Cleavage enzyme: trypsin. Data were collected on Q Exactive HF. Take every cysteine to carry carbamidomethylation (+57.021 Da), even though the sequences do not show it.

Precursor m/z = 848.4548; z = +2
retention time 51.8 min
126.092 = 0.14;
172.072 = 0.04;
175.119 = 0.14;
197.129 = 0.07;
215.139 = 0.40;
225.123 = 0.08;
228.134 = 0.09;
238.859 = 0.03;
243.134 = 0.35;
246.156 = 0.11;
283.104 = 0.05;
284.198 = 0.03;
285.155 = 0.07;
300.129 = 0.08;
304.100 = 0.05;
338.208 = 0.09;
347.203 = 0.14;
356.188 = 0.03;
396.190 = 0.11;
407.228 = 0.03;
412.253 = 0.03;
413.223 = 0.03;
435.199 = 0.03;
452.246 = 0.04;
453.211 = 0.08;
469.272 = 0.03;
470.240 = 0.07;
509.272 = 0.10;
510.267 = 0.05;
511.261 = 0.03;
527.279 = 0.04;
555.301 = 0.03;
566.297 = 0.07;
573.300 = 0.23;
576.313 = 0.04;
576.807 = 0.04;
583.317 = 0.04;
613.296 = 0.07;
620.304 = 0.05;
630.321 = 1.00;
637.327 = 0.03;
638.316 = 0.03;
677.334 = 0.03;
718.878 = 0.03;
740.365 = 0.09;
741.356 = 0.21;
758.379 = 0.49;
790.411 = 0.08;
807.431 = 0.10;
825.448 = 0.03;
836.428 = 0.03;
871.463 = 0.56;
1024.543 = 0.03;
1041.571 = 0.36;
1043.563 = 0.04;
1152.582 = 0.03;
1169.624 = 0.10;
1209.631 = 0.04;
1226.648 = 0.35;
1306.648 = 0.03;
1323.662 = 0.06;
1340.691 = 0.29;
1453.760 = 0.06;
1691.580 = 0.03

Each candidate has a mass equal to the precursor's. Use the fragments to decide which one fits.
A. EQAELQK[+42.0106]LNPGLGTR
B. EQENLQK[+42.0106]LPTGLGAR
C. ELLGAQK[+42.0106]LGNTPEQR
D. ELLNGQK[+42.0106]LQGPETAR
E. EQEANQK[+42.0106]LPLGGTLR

D, peptide ELLNGQK[+42.0106]LQGPETAR.

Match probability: 0.99
Peak labels:
| m/z | ion |
|---|---|
| 175.119 | y1 +R |
| 246.156 | y2 +A |
| 347.203 | y3 +T |
| 573.300 | y5 +PE |
| 630.321 | y6 +G |
| 758.379 | y7 +Q |
| 871.463 | y8 +L |
| 1041.571 | y9 +K[+42.0106] |
| 1169.624 | y10 +Q |
| 1226.648 | y11 +G |
| 1340.691 | y12 +N |
| 1453.760 | y13 +L |
| 243.134 | b2 +EL |
| 527.279 | b5 +LNG |
| 825.448 | b7 +QK[+42.0106] |
| 413.223 | b7²⁺ |
| 613.296 | y6-NH3 |
| 740.365 | y7-H2O |
| 741.356 | y7-NH3 |
| 1024.543 | y9-NH3 |
| 576.313 | y10-H2O²⁺ |
| 576.807 | y10-NH3²⁺ |
| 1209.631 | y11-NH3 |
| 1323.662 | y12-NH3 |
| 718.878 | y13-NH3²⁺ |
| 225.123 | b2-H2O |
| 338.208 | b3-H2O |
| 452.246 | b4-H2O |
| 509.272 | b5-H2O |
| 637.327 | b6-H2O |
| 638.316 | b6-NH3 |
| 807.431 | b7-H2O |
| 215.139 | a2 |
| 172.072 | internal NG |
| 228.134 | internal LN |
| 284.198 | internal K[+42.0106]L |
| 285.155 | internal LNG |
| 300.129 | internal NGQ |
| 412.253 | internal QK[+42.0106]L |
| 126.092 | Imm-K(ac)-NH3 |